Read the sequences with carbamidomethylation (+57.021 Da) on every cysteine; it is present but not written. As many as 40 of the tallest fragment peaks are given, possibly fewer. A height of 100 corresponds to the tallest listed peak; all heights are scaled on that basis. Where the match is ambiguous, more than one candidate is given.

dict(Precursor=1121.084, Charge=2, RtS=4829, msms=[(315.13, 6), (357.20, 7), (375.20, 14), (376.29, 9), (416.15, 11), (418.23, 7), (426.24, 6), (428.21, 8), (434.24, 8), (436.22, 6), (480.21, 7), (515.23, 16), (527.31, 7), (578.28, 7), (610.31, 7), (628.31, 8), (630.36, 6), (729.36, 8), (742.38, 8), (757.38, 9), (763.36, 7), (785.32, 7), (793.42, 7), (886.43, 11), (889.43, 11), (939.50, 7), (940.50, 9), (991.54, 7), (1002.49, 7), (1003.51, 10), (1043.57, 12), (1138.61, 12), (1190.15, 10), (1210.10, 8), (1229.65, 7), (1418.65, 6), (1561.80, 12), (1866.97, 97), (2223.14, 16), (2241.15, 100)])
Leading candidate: NFLPSCAVITTVLTNNTFTK
Match confidence: highly likely, 90%
Alternatives: none
Modifications: only the fixed ones | Chemical formula: C100H161N25O31S | Calculated mass: 2240.1511 Da | Share of listed intensity explained: 50% | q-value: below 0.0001 | Taxon: Flavobacterium johnsoniae | Order not shown by the fragments: N1-L3, P4-V8, T11-N15, N16-K20
Fragment assignments: y5 610.31 | y10 1138.61 | y17 1866.97 | b3 375.20 | b8 889.43 | b9 1002.49 | b3-H2O 357.20 | p 2241.15 | int PSCAVI 628.31

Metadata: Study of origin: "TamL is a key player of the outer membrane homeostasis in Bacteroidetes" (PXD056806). The sample material stems from Flavobacterium johnsoniae. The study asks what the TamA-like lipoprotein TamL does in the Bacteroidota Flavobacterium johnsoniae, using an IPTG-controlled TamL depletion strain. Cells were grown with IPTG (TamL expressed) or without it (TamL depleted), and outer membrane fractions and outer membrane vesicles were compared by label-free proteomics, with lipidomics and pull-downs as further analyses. Sample conditions: medium: CYE medium. enzyme=trypsin. Spectra from timsTOF Pro.